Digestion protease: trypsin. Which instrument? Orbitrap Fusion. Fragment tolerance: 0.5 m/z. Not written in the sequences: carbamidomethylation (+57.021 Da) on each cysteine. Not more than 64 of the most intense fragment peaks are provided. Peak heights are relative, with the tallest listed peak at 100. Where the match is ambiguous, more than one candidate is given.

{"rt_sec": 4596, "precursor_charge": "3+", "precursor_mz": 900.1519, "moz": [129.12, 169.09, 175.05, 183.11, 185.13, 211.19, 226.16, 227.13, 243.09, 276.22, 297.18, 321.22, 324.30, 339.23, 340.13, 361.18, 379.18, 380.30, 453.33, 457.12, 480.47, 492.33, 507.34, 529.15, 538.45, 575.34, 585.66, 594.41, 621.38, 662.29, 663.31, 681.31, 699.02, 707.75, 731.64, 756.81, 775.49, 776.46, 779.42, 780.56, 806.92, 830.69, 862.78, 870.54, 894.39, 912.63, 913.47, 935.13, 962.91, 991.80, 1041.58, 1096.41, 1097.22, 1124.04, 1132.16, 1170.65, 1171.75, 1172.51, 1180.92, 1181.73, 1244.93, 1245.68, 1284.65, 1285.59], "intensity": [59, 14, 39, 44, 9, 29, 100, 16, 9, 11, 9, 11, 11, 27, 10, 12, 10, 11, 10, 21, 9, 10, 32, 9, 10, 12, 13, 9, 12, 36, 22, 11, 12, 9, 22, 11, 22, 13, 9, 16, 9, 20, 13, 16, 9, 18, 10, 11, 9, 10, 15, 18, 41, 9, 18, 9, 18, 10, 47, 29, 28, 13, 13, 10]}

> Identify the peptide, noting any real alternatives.
LPKPAPLLELDVQNEEHLSTLADR
Match confidence: confident

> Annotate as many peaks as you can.
175.05 [y1], 183.11 [a2], 211.19 [b2], 321.22 [b3-18], 339.23 [b3], 361.18 [y3], 480.47 [b9^2], 507.34 [b5], 575.34 [y5], 594.41 [b11^2], 662.29 [y6], 699.02 [b13-18^2 or y18^3], 775.49 [y7], 776.46 [y7 M+1], 862.78 [y23^3], 870.54 [y15^2], 912.63 [y8], 913.47 [y8 M+1], 935.13 [y16^2], 991.80 [y17^2], 1041.58 [y9], 1132.16 [y20^2], 1170.65 [y10], 1171.75 [y21-18^2], 1180.92 [y21^2], 1244.93 [y22^2], 1284.65 [y11], 1285.59 [y11 M+1]

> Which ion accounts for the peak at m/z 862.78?
Identity of m/z 862.78: y23^3 - the last 23 residues (PKPAPLLELDVQNEEHLSTLADR), charge 3+.

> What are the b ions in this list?
b2, b3, b5, b9 and b11.

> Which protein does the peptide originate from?
Enoyl-[acyl-carrier-protein] reductase [NADH] (inhA, P42829), residues 54 to 77.